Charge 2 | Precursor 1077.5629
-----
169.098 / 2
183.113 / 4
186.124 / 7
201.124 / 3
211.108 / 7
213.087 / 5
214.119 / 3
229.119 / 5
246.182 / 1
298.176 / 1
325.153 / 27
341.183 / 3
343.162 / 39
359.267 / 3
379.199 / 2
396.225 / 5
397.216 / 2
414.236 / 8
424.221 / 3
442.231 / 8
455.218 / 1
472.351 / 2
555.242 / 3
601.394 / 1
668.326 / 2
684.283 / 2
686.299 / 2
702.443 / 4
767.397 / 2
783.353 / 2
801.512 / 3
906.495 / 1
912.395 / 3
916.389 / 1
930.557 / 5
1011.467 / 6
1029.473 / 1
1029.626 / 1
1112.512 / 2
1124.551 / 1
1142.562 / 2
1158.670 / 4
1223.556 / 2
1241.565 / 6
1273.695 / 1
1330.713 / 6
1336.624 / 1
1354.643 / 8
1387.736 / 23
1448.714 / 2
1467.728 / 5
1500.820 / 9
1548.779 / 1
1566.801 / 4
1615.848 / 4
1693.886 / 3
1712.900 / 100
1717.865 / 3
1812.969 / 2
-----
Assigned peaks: y(2) +VK at 246.182, y(3) +L at 359.267, y(4) +I at 472.351, y(5) +E at 601.394, y(6) +T at 702.443, y(7) +V at 801.512, y(8) +E at 930.557, y(9) +V at 1029.626, y(10) +E at 1158.670, y(11) +D at 1273.695, y(12) +G at 1330.713, y(13) +G at 1387.736, y(14) +I at 1500.820, y(15) +D at 1615.848, y(16) +P at 1712.900, y(17)²⁺ +V at 906.495, b(2) +EV at 229.119, b(3) +N at 343.162, b(4) +V at 442.231, b(7) +PDI at 767.397, b(2)-H2O at 211.108, b(3)-H2O at 325.153, b(4)-H2O at 424.221, a(2) at 201.124, a(4) at 414.236, int VN-CO at 186.124, int PD at 213.087, int VN at 214.119, int PDIGGD at 555.242
Candidate peptides:
  EVNVPDIGGDEVEVTEILVK, probability 0.99
Mass error: +0.4 ppm
Share of listed intensity explained: 78%
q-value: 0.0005
Observed mass: 2153.111 Da
Residues the ladder does not order: E1-V2, V19-K20

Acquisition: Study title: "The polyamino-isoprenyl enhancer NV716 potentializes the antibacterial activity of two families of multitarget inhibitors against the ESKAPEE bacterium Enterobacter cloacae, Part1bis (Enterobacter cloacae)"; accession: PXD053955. organism=Enterobacter cloacae. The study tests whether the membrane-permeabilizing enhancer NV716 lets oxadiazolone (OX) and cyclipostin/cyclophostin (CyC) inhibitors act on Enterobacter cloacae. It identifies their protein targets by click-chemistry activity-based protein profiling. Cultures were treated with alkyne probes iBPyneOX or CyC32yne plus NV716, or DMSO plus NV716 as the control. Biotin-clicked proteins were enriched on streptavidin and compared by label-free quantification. The proteins underwent trypsin digestion. Measurements were performed with Q Exactive Plus as the instrument. Note that fragments of known charge are reported as if singly charged.